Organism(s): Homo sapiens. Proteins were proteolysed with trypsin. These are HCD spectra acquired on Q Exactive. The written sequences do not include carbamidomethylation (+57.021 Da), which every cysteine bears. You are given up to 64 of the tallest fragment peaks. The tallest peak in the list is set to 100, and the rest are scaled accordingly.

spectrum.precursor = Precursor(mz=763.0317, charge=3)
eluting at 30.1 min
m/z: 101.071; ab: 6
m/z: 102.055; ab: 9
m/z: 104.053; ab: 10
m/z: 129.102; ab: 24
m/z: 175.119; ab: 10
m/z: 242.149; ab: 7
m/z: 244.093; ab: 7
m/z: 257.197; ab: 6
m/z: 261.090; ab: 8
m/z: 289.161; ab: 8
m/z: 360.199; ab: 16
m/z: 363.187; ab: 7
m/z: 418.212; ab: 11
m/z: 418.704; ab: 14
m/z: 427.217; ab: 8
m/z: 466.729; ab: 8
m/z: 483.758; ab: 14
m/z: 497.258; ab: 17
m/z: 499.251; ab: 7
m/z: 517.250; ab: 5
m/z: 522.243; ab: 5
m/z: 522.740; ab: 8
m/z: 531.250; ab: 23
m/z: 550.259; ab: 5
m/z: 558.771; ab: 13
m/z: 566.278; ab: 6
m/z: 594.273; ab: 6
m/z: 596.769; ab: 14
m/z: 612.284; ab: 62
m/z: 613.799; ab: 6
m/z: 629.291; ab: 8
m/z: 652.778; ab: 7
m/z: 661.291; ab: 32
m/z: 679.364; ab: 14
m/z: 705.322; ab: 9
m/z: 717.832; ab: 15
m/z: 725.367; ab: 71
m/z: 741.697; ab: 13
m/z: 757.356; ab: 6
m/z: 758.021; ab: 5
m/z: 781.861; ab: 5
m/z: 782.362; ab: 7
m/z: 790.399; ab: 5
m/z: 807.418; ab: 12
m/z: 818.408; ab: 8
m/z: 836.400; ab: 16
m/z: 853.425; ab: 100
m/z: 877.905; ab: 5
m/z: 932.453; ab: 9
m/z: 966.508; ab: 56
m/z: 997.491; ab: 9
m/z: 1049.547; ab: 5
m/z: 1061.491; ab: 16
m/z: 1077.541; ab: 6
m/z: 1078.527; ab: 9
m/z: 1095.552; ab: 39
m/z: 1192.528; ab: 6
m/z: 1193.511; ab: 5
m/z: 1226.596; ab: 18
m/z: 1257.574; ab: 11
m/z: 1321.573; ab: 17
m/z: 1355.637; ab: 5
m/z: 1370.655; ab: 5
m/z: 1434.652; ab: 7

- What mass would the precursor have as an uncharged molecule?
  The m/z less the proton mass (1.00728), all multiplied by 3, is 2286.073 Da.

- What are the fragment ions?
  175.12	y1
289.16	y2
360.20	y3
497.26	y4
612.28	y5
725.37	y6
363.19	y6 2+
853.43	y7
427.22	y7 2+
966.51	y8
483.76	y8 2+
1095.55	y9
1226.60	y10
613.80	y10 2+
1355.64	y11
877.91	y15 2+
257.20	b2
129.10	b2 2+
705.32	b6
818.41	b7
932.45	b8
466.73	b8 2+
1061.49	b9
531.25	b9 2+
1192.53	b10
596.77	b10 2+
1321.57	b11
661.29	b11 2+
1434.65	b12
717.83	b12 2+
781.86	b13 2+
836.40	y7-NH3
418.70	y7-NH3 2+
1077.54	y9-H2O
1078.53	y9-NH3
997.49	b9-CH4SO
522.24	b9-H2O 2+
522.74	b9-NH3 2+
1257.57	b11-CH4SO
652.78	b11-NH3 2+
1370.66	b12-CH4SO
741.70	precursor-CH4SO 3+
757.36	precursor-NH3 3+
242.15	int(IQ)
244.09	int(NE)
261.09	int(EM)
101.07	Q immonium
102.06	E immonium
104.05	M immonium
782.36	b13 2+ M+1

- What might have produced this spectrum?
  1. KKM[+15.9949]EGDLNEMEIQLN[+0.9840]HANR, probability 99%